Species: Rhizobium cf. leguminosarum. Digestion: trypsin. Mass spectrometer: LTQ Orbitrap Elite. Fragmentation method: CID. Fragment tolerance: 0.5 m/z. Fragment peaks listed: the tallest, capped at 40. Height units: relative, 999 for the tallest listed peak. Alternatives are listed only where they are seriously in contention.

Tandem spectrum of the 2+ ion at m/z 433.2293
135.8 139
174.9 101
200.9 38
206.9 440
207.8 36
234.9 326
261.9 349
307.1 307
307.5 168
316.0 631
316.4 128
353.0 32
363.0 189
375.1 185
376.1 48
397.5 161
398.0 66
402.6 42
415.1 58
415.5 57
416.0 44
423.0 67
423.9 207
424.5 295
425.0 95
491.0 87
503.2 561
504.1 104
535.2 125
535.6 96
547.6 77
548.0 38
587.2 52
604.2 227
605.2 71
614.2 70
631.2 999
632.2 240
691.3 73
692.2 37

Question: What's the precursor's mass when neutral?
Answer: In daltons, 864.444, from (m/z − 1.00728) × 2.

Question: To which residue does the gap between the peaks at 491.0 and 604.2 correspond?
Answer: Observed 113.2, residue mass 113.1, matched to leucine or isoleucine (L/I).

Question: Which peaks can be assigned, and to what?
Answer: y1 (174.9) | y2 (261.9) | y3 (375.1) | y4 (503.2) | y5 (631.2) | y5++ (316.0) | y6++ (397.5) | b2 (234.9) | b3 (363.0) | b4 (491.0) | b5 (604.2) | b6 (691.3) | y5-NH3 (614.2) | b5-NH3 (587.2) | a2 (206.9) | prec-H2O++ (423.9) | Y immonium (135.8) | y3 isotope (376.1) | y4 isotope (504.1) | b5 isotope (605.2) | y5 isotope (632.2) | b6 isotope (692.2)

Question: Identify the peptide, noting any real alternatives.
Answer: AYQQLSR
Confidence: confident